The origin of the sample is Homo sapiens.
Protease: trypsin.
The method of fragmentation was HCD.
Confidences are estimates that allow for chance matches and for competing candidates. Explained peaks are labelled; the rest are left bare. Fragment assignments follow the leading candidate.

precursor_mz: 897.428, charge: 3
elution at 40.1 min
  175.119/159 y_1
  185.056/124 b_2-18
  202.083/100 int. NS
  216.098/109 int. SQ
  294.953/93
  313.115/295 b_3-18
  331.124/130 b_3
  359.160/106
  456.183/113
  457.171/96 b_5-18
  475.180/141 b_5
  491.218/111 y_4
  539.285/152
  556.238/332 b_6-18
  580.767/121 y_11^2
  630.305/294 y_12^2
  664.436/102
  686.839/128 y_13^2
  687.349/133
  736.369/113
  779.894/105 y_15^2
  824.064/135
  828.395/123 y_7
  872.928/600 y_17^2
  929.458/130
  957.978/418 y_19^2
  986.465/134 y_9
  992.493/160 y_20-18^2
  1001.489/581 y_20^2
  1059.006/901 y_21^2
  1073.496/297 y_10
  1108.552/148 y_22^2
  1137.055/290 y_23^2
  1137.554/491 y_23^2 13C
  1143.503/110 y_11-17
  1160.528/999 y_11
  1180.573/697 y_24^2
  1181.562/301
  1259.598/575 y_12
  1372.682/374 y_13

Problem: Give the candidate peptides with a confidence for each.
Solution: N[+0.9840]SQSGVDSGIGESVLVSSGTHTVNSDR
Assignment confidence: good
Other possibilities: NSQ[+0.9840]SGVDSGIGESVLVSSGTHTVNSDR, speculative
Positional isomers that this scan does not fully resolve.

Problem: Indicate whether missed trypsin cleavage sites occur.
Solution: No site was missed.

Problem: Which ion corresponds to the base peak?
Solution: The peak at m/z 1160.528 is y_11: the last 11 residues (SSGTHTVNSDR), charge 1+.

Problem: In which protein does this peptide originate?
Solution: STE20-related kinase adapter protein beta (STRADB, Q9C0K7), residues 303 to 329.

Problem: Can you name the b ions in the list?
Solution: b3 and b5.